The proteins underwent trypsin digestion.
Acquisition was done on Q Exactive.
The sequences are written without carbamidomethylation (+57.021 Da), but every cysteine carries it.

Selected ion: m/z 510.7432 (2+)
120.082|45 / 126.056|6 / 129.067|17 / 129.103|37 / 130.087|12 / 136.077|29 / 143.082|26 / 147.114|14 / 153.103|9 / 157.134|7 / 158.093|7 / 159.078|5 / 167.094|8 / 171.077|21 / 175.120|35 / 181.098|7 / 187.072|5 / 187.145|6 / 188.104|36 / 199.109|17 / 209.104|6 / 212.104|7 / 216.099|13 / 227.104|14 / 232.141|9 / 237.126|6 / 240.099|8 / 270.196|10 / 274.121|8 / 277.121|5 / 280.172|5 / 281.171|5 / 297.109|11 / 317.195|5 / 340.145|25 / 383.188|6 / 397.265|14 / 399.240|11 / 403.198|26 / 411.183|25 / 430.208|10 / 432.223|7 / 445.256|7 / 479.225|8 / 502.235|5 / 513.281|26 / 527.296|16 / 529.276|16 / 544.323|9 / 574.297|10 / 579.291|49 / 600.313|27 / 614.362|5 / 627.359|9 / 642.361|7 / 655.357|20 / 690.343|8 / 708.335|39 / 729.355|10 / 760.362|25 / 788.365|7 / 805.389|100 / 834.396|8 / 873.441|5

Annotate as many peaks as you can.
ion	m/z
F immonium	120.08
y1-NH3+	158.09
y1+	175.12
a2+	188.10
b2+	216.10
y6++	403.20
y3+	432.22
precursor-NH3++	502.24
y4+	579.29
y5+	708.34
y6-NH3+	788.37
y6+	805.39

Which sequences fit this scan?
* NTPEFQER	99%

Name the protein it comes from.
Serine/threonine protein phosphatase 2A regulatory subunit B''alpha (B''ALPHA, Q9XGR4), residues 256 to 263 (shared; other genes: 2).